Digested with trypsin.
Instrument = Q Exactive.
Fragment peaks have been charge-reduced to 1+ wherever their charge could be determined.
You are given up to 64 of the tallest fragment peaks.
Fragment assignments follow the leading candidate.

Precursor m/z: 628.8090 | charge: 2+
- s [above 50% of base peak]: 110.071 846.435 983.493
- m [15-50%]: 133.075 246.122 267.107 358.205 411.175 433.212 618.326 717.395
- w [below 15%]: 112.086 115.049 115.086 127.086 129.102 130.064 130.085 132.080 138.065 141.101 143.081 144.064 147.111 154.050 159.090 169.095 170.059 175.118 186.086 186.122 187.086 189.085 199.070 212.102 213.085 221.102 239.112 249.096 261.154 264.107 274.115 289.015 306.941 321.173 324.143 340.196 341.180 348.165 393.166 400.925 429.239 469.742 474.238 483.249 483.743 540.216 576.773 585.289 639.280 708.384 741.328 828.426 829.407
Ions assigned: 983.493 -> y8; 110.071 -> Imm-H; 846.435 -> y7; 717.395 -> y6; 618.326 -> y5; 267.107 -> internal HE; 246.122 -> a2; 411.175 -> b3; 433.212 -> y4; 540.216 -> b4; 828.426 -> y7-18; 239.112 -> internal HE-28; 249.096 -> internal HE-18; 393.166 -> b3-18; 175.118 -> y1; 274.115 -> b2; 829.407 -> y7-17; 639.280 -> b5; 576.773 -> y9-17(2+); 585.289 -> y9(2+); 324.143 -> internal WH; 159.090 -> Imm-W; 112.086 -> Imm-R-17; 483.249 -> y8-18(2+)
Assignment: SWHEVK(+57.02)GNSR
Probability correct: 0.75
Precursor neutral mass: 1255.603 Da